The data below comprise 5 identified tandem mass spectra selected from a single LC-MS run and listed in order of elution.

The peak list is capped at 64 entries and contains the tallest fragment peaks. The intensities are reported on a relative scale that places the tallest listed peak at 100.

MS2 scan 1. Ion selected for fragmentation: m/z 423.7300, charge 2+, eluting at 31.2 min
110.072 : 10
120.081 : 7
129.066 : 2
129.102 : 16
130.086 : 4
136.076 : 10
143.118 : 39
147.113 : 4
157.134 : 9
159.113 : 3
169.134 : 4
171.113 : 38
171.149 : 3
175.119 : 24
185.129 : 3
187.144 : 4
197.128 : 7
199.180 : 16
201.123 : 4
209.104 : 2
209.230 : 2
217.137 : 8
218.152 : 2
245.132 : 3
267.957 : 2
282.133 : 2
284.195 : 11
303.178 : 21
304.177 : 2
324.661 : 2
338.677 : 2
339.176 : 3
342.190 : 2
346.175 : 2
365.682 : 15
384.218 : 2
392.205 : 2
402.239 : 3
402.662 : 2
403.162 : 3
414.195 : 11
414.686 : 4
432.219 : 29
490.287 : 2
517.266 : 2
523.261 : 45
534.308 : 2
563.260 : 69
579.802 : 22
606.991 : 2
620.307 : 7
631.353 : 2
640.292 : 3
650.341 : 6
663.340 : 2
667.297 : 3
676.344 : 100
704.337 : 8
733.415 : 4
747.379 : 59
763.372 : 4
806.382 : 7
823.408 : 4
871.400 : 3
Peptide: VALMEQR
Probability correct: 99%
Chemical formula: C35H63N11O11S
Source protein: Pleckstrin homology-like domain family B member 3 (PHLDB3, Q6NSJ2)
Protein positions: 112-118
Fragment ions:
m/z 175.119: y1
m/z 303.178: y2
m/z 432.219: y3
m/z 563.260: y4
m/z 282.133: y4++
m/z 676.344: y5
m/z 338.677: y5++
m/z 747.379: y6
m/z 171.113: b2
m/z 284.195: b3
m/z 365.682: y6-NH3++
m/z 143.118: a2
m/z 157.134: int. AL-CO
m/z 185.129: int. AL
m/z 217.137: int. LM-CO
m/z 245.132: int. LM

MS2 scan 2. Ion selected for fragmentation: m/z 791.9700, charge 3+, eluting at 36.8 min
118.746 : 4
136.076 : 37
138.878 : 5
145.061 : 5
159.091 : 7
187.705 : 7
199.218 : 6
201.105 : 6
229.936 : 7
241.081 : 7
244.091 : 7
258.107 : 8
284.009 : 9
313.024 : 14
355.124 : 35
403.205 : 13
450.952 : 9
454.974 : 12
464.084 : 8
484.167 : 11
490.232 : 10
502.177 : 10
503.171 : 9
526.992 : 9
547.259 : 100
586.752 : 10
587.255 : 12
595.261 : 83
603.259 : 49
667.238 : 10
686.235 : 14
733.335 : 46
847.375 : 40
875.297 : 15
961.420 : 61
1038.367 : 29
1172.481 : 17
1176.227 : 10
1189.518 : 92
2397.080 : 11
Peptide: EDQEGSGGDYM[+15.9949]PMNNWGSGNGR
Probability correct: 90%
Chemical formula: C94H136N30O39S2
Source protein: Insulin receptor substrate 4 (IRS4, O14654)
Protein positions: 478-499
Fragment ions:
m/z 403.205: y4
m/z 490.232: y5
m/z 547.259: y6
m/z 733.335: y7
m/z 847.375: y8
m/z 961.420: y9
m/z 1189.518: y11
m/z 595.261: y11++
m/z 502.177: b4
m/z 875.297: b9
m/z 1038.367: b10
m/z 1172.481: y11-NH3
m/z 586.752: y11-NH3++
m/z 355.124: b3-H2O
m/z 484.167: b4-H2O
m/z 686.235: b7-NH3
m/z 145.061: int. GS
m/z 244.091: int. DQ
m/z 258.107: int. QE
m/z 136.076: imm Y
m/z 159.091: imm W
m/z 587.255: y11-NH3++ isotope

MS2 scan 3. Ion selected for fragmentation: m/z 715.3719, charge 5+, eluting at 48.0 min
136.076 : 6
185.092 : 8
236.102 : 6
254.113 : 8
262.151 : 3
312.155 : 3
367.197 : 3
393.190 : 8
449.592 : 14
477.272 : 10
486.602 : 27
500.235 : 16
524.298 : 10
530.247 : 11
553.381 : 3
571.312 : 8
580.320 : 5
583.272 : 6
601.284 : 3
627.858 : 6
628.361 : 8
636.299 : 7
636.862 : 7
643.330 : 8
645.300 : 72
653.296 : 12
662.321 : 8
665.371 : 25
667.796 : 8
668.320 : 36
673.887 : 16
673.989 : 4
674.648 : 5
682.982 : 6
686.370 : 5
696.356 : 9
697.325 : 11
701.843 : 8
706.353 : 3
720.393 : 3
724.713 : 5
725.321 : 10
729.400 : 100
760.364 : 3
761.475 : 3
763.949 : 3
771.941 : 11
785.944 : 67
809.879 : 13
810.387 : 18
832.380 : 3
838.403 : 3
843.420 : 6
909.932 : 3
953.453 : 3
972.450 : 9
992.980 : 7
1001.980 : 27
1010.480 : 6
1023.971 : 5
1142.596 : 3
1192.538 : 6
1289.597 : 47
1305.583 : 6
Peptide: RILAVAHSHSSLGQLPSSLDTLPGYEEALHMSR
Probability correct: 99%
Chemical formula: C155H250N46O49S
Source protein: Transmembrane protein 52B (TMEM52B, Q4KMG9)
Protein positions: 114-146
Fragment ions:
m/z 262.151: y2
m/z 393.190: y3
m/z 530.247: y4
m/z 643.330: y5
m/z 843.420: y7
m/z 972.450: y8
m/z 1192.538: y10
m/z 1289.597: y11
m/z 645.300: y11++
m/z 701.843: y12++
m/z 809.879: y14++
m/z 909.932: y16++
m/z 953.453: y17++
m/z 1001.980: y18++
m/z 668.320: y18+++
m/z 553.381: b5
m/z 761.475: b7
m/z 580.320: b11++
m/z 636.862: b12++
m/z 665.371: b13++
m/z 729.400: b14++
m/z 486.602: b14+++
m/z 785.944: b15++
m/z 524.298: b15+++
m/z 696.356: y6-H2O
m/z 636.299: y11-H2O++
m/z 992.980: y18-H2O++
m/z 1142.596: b11-NH3
m/z 571.312: b11-H2O++
m/z 627.858: b12-H2O++
m/z 720.393: b14-H2O++
m/z 185.092: int. PS
m/z 500.235: int. PSSLD
m/z 601.284: int. PSSLDT
m/z 136.076: imm Y
m/z 628.361: b12-H2O++ isotope
m/z 810.387: y14++ isotope

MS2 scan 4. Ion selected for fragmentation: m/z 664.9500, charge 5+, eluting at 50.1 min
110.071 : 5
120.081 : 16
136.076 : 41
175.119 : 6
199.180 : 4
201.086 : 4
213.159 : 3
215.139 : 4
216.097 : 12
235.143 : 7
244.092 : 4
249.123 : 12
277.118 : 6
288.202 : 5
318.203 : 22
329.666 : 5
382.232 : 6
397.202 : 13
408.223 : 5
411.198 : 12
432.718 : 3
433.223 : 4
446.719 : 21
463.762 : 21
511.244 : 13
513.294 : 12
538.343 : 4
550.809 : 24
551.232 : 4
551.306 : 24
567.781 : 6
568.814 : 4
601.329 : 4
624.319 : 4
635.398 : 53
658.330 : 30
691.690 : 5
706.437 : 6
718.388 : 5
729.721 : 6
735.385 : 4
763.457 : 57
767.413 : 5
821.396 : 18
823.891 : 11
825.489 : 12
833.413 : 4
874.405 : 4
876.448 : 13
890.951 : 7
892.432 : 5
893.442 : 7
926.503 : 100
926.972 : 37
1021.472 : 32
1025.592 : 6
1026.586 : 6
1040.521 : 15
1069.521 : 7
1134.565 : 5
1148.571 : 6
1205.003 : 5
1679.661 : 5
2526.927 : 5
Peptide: FERPQYAEILLAHPDAPMSQVYGAPHLLR via the M+1 peak
Probability correct: 90%
Chemical formula: C152H231N41O41S
Source protein: Mortality factor 4-like protein 2 (MORF4L2, Q15014)
Protein positions: 202-230
Fragment ions:
m/z 175.119: y1
m/z 288.202: y2
m/z 538.343: y4
m/z 635.398: y5
m/z 318.203: y5++
m/z 706.437: y6
m/z 763.457: y7
m/z 382.232: y7++
m/z 463.762: y8++
m/z 1025.592: y9
m/z 513.294: y9++
m/z 876.448: y16++
m/z 691.690: y19+++
m/z 277.118: b2
m/z 433.223: b3
m/z 658.330: b5
m/z 329.666: b5++
m/z 821.396: b6
m/z 411.198: b6++
m/z 892.432: b7
m/z 446.719: b7++
m/z 1021.472: b8
m/z 511.244: b8++
m/z 1134.565: b9
m/z 567.781: b9++
m/z 624.319: b10++
m/z 890.951: b15++
m/z 1040.521: b18++
m/z 568.814: y10-NH3++
m/z 874.405: b7-H2O
m/z 249.123: a2
m/z 201.086: int. AE
m/z 216.097: int. SQ
m/z 110.071: imm H
m/z 120.081: imm F
m/z 136.076: imm Y
m/z 893.442: b7 isotope
m/z 1026.586: y9 isotope

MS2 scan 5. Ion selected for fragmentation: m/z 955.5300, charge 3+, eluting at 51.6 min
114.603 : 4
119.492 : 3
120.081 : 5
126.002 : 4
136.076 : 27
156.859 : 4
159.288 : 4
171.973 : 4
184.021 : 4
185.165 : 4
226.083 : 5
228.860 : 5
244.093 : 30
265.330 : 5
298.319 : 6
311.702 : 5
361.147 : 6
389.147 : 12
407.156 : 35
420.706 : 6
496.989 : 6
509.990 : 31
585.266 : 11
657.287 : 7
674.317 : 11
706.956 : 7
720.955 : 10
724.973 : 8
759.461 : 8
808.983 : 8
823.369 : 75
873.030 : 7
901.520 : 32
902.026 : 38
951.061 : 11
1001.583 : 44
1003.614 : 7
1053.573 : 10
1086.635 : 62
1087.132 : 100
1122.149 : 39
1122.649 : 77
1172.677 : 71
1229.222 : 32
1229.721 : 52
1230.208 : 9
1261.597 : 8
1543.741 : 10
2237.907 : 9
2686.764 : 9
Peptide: ENYLTAGLTVGQVRPLVPLQPVTQNR via the M+1 peak
Probability correct: 90%
Chemical formula: C127H211N37O38
Source protein: Plakophilin-2 (PKP2, Q99959)
Protein positions: 259-284
Fragment ions:
m/z 808.983: y14++
m/z 901.520: y16++
m/z 951.061: y17++
m/z 1001.583: y18++
m/z 1086.635: y20++
m/z 1122.149: y21++
m/z 1172.677: y22++
m/z 1229.222: y23++
m/z 244.093: b2
m/z 407.156: b3
m/z 226.083: b2-H2O
m/z 389.147: b3-H2O
m/z 674.317: b6-H2O
m/z 136.076: imm Y
m/z 902.026: y16++ isotope
m/z 1087.132: y20++ isotope
m/z 1122.649: y21++ isotope
m/z 1229.721: y23++ isotope

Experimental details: Biological source: Homo sapiens. The protein sample was treated with trypsin for digestion. Fragmentation: HCD.